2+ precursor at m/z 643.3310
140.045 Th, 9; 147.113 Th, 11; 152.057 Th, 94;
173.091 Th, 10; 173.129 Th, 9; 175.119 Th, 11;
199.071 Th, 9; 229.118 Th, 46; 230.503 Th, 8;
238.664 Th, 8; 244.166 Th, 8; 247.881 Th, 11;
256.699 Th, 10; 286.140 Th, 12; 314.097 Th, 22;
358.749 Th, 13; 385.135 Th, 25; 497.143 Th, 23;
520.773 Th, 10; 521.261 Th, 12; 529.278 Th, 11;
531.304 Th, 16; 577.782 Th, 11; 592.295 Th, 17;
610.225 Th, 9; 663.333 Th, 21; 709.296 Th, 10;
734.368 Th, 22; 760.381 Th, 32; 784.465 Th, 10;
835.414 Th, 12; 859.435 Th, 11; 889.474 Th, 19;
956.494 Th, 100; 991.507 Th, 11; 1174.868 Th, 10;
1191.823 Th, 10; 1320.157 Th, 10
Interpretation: LDTPVNDGLWR
Confidence: very high
Molecular formula: C57H88N16O18
Theoretical neutral mass: 1284.6463 Da
Mass error: +0.9 ppm
Intensity explained: 36%
Bond coverage: 6 of 10
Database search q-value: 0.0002
Labelled peaks: y1 (175.119) | y4 (531.304) | y6 (760.381) | y7 (859.435) | y8 (956.494) | y9^2+ (529.278) | b2 (229.118) | y10-H2O^2+ (577.782) | internal DGL (286.140)

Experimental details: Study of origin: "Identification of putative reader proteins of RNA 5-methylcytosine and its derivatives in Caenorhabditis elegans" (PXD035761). The sample analysed here came from Caenorhabditis elegans. Experimental condition: material: whole worm lysate, RNA bait pulldown; time: gravid adult; medium: NGM plates with E. coli HB101. The digest was prepared with trypsin. Instrument for these spectra: Q Exactive. Processing: isotope clusters collapsed and converted to charge 1; other peaks left as measured.